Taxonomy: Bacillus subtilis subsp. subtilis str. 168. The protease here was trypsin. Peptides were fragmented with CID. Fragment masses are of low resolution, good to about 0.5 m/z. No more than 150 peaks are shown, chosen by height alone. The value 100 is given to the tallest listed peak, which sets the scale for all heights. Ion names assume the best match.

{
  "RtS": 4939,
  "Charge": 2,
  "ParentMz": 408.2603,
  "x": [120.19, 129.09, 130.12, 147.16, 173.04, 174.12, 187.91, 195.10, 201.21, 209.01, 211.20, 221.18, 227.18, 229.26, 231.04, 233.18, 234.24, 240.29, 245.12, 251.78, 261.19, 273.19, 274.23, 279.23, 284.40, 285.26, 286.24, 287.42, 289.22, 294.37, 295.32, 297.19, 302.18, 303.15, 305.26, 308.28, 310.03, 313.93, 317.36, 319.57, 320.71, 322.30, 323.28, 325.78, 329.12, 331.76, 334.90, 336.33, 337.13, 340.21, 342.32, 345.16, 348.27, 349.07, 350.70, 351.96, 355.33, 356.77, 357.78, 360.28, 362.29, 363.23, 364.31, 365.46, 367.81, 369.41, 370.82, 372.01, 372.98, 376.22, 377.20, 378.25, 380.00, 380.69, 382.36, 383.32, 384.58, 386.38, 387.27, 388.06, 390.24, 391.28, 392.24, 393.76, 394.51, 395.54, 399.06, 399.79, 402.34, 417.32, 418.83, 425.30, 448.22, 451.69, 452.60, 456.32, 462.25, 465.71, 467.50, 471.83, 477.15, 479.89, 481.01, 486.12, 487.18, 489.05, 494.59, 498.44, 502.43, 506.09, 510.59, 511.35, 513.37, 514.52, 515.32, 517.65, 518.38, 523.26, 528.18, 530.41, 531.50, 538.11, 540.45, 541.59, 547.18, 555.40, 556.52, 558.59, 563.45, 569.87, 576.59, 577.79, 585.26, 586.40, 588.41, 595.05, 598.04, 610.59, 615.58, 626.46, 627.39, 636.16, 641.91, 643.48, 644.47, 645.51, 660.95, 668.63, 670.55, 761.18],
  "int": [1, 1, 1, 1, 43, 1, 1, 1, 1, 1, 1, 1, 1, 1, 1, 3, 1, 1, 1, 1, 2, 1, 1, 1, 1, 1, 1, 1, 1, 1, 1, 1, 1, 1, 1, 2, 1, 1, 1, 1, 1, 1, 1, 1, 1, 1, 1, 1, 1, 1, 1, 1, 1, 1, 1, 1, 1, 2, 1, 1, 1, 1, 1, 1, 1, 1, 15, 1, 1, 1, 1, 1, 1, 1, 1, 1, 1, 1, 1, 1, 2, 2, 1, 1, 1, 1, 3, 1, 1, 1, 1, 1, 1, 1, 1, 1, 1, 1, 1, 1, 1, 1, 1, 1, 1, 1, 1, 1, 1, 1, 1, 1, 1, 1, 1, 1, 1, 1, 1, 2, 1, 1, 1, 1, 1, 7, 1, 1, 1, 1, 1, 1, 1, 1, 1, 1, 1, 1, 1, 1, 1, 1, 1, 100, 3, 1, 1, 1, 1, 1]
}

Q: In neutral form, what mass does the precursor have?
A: 814.506 Da, where the mass equals 2 times (m/z − 1.00728).

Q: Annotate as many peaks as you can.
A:
530.41: y4
643.48: y5 +L
173.04: b2 +TA
531.50: y4 isotope
644.47: y5 isotope

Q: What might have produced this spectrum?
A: {"TALLNRK": "85%"}

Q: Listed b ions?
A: b2.